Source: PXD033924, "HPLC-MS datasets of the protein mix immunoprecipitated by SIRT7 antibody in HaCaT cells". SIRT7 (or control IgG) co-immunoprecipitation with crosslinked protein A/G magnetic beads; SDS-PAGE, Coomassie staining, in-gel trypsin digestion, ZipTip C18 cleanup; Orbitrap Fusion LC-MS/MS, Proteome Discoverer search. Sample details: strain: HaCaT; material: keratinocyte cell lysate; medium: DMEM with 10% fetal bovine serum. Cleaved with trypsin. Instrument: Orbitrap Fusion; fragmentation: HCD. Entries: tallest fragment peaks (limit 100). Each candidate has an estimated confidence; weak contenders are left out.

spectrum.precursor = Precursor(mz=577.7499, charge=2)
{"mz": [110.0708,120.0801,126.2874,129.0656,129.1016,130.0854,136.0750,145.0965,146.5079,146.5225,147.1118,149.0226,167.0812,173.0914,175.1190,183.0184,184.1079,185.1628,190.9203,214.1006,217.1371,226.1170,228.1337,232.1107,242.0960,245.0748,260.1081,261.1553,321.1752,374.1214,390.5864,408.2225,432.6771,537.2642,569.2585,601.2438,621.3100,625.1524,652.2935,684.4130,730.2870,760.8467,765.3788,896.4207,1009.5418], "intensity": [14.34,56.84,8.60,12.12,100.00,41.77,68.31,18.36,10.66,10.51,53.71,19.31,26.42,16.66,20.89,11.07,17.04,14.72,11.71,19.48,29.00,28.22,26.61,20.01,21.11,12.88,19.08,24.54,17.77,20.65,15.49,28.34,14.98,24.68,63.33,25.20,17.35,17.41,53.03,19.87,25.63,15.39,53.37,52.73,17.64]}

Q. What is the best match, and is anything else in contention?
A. [-17.0265]-QM[+15.9949]MIDEFNK (good); or [-17.0265]-QMM[+15.9949]IDEFNK (speculative)

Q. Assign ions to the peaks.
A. 120.0801 (immonium F); 129.1016 (y1-H2O); 130.0854 (y1-NH3); 147.1118 (y1); 261.1553 (y2); 408.2225 (y3); 537.2642 (y4); 652.2935 (y5); 765.3788 (y6); 896.4207 (y7)